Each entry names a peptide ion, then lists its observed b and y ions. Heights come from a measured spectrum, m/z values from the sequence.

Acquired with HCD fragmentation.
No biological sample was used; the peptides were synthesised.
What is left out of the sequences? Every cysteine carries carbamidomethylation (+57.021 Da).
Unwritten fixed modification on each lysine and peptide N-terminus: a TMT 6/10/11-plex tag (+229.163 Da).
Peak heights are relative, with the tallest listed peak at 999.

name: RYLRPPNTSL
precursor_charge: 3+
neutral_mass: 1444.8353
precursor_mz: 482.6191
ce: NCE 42
mz_array: [132.102, 193.639, 219.134, 275.171, 331.713, 386.271, 409.764, 506.816, 549.335, 563.838, 614.362, 628.330, 662.419, 818.520, 897.515]
intensity_array: [999, 440, 519, 80, 320, 160, 240, 400, 80, 559, 160, 120, 160, 40, 40]
ion: ["y1", "b1++", "y2", "b2++", "b3++", "b1", "b4++", "b6++", "b2", "b7++", "b8++", "y6", "b3", "b4", "y8"]

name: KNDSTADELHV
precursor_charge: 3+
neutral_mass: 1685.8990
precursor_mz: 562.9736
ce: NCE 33
mz_array: [255.145, 294.218, 351.239, 368.229, 408.753, 452.269, 497.272, 502.792, 538.311, 595.825, 660.346, 716.888, 871.416, 1319.684]
intensity_array: [320, 10, 10, 50, 200, 20, 20, 30, 50, 460, 999, 519, 10, 10]
ion: ["y2", "b1++", "b2++", "y3", "b3++", "b4++", "y4", "b5++", "b6++", "b7++", "b8++", "b9++", "y8", "b8"]

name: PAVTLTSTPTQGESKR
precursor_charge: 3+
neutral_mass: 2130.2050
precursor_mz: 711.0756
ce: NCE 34
mz_array: [175.119, 310.208, 398.260, 403.240, 467.269, 497.328, 566.320, 598.376, 616.843, 619.409, 660.359, 748.451, 767.425, 805.473, 812.508, 817.949, 867.483, 899.540, 903.002, 933.531, 979.054, 1000.588, 1131.632, 1232.680, 1319.712]
intensity_array: [480, 370, 609, 80, 130, 599, 999, 579, 180, 140, 220, 50, 180, 200, 210, 729, 300, 170, 140, 80, 230, 200, 410, 70, 80]
ion: ["y1", "y3++", "b2", "y5++", "y6++", "b3", "y8++", "b4", "y9++", "y3", "y10++", "y4", "y12++", "y5", "b6", "y13++", "y14++", "b7", "y15++", "y6", "b15++", "b8", "y8", "y9", "y10"]

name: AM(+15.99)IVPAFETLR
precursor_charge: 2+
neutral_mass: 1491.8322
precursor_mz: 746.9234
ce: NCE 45
mz_array: [175.119, 288.203, 301.207, 389.251, 448.243, 518.293, 561.327, 660.395, 665.362, 828.485, 833.452, 932.520, 1045.604]
intensity_array: [999, 170, 589, 290, 250, 60, 210, 150, 60, 40, 390, 140, 140]
ion: ["y1", "y2", "b1", "y3", "b2", "y4", "b3", "b4", "y5", "b6", "y7", "y8", "y9"]

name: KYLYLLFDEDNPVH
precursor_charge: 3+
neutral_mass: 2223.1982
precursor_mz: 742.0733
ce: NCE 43
mz_array: [156.077, 255.145, 294.218, 352.198, 375.749, 432.291, 466.241, 513.823, 570.365, 587.428, 626.907, 700.441, 750.491, 757.955, 822.476, 863.576, 879.990, 1026.639, 1139.723, 1252.807]
intensity_array: [999, 50, 80, 90, 220, 500, 10, 939, 949, 110, 509, 50, 80, 230, 40, 120, 80, 130, 80, 40]
ion: ["y1", "y2", "b1++", "y3", "b2++", "b3++", "y4", "b4++", "b5++", "b1", "b6++", "b7++", "b2", "b8++", "b9++", "b3", "b10++", "b4", "b5", "b6"]

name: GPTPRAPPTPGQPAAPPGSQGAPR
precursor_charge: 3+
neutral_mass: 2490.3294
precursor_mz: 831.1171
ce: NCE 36
mz_array: [272.172, 287.192, 369.727, 385.201, 400.230, 405.245, 433.728, 485.292, 552.822, 553.291, 629.859, 672.342, 693.888, 742.415, 769.395, 777.933, 809.483, 813.452, 841.934, 866.448, 937.485, 1004.030, 1008.522, 1103.080, 1104.636, 1105.575, 1110.590, 1159.116, 1258.711, 1290.655, 1386.769, 1625.896, 1682.861]
intensity_array: [71, 71, 107, 107, 36, 36, 642, 71, 107, 107, 107, 71, 785, 107, 321, 500, 36, 571, 71, 999, 250, 36, 178, 107, 178, 820, 36, 71, 71, 71, 214, 71, 36]
ion: ["y2", "b1", "b5++", "y8++", "y4", "b6++", "y9++", "b3", "b9++", "y12++", "b11++", "y7", "b12++", "b13++", "y8", "b14++", "b6", "b15++", "y18++", "y9", "y10", "y21++", "y11", "y23++", "b9", "y12", "b22++", "b23++", "b11", "y14", "b12", "b15", "y18"]

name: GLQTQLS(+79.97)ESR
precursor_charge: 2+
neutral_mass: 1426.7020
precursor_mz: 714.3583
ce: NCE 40
mz_array: [175.119, 262.151, 287.192, 391.194, 400.276, 528.334, 629.382, 757.441, 870.525]
intensity_array: [679, 999, 500, 110, 440, 559, 370, 360, 70]
ion: ["y1", "y2", "b1", "y3", "b2", "b3", "b4", "b5", "b6"]

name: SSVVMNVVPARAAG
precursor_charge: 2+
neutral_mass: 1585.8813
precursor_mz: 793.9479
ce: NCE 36
mz_array: [147.076, 218.114, 317.202, 374.215, 404.234, 445.252, 503.303, 542.305, 602.371, 641.373, 685.395, 720.913, 733.412, 740.441, 756.432, 847.455, 854.484, 946.523, 985.525, 1045.591, 1084.593, 1183.662, 1213.681, 1270.694]
intensity_array: [20, 20, 509, 110, 699, 30, 999, 939, 999, 400, 410, 130, 509, 220, 120, 989, 390, 729, 599, 559, 509, 200, 30, 320]
ion: ["y2", "y3", "b1", "y4", "b2", "y5", "b3", "y6", "b4", "y7", "b11++", "b12++", "b5", "y8", "b13++", "b6", "y9", "b7", "y10", "b8", "y11", "y12", "b10", "y13"]

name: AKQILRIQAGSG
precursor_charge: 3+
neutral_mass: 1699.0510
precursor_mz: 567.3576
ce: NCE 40
mz_array: [163.071, 220.093, 301.207, 329.736, 393.766, 450.308, 506.850, 584.900, 641.442, 688.374, 700.433, 705.471, 740.990, 769.501, 801.458, 914.542, 1042.600]
intensity_array: [511, 116, 279, 232, 674, 999, 604, 93, 279, 93, 209, 139, 139, 93, 186, 116, 209]
ion: ["y2", "y3", "b1", "b2++", "b3++", "b4++", "b5++", "b6++", "b7++", "y7", "y11++", "b8++", "b9++", "b10++", "y8", "y9", "y10"]

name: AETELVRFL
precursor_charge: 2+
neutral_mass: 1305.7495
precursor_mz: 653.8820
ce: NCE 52
mz_array: [132.102, 279.170, 301.207, 430.250, 435.271, 531.298, 534.340, 647.424, 660.340, 773.424, 872.493, 877.514]
intensity_array: [30, 90, 260, 410, 60, 450, 100, 50, 999, 170, 20, 20]
ion: ["y1", "y2", "b1", "b2", "y3", "b3", "y4", "y5", "b4", "b5", "b6", "y7"]